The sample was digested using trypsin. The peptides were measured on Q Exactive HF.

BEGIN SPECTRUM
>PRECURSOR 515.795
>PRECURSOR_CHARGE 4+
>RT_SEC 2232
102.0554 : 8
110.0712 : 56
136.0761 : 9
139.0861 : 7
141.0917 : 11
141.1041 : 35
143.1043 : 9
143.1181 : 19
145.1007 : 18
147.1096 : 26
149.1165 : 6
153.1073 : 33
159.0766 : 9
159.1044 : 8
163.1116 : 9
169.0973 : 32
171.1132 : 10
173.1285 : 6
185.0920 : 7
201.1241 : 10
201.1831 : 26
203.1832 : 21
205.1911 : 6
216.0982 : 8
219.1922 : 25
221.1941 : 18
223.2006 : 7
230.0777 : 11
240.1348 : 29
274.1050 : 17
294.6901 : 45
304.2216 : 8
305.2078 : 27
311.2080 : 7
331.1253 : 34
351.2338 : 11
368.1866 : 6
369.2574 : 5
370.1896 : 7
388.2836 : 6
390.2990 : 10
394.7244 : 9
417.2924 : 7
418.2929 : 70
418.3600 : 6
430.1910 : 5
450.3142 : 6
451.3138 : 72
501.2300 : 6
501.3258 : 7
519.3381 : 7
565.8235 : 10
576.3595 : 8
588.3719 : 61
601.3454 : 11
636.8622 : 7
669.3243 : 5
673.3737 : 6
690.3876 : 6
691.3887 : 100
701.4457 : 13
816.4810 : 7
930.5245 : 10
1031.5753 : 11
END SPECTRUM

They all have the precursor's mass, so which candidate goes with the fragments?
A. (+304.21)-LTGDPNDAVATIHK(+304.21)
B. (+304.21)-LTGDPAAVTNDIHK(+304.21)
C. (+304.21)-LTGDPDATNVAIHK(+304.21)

B, i.e. (+304.21)-LTGDPAAVTNDIHK(+304.21). b and y ions matched: 9 for A, 14 for B and 9 for C.

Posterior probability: 99%
Assigned peaks: H immonium at 110.0712, int AV-CO at 143.1181, int TG at 159.0766, int PA at 169.0973, int AV at 171.1132, int VT-CO at 173.1285, int VT at 201.1241, int TN at 216.0982, int ND at 230.0777, int PAA at 240.1348, y2^2 at 294.6901, cleaved tag at 305.2078, int TND at 331.1253, y3^2 at 351.2338, a1 at 390.2990, b1 at 418.2929, int VTND at 430.1910, y1 at 451.3138, b2-H2O at 501.3258, b2 at 519.3381, y7^2 at 565.8235, b3 at 576.3595, y2 at 588.3719, y8^2 at 601.3454, y9^2 at 636.8622, b4-H2O at 673.3737, b4 at 691.3887, y3 at 701.4457, y4 at 816.4810, b7 at 930.5245, y6 at 1031.5753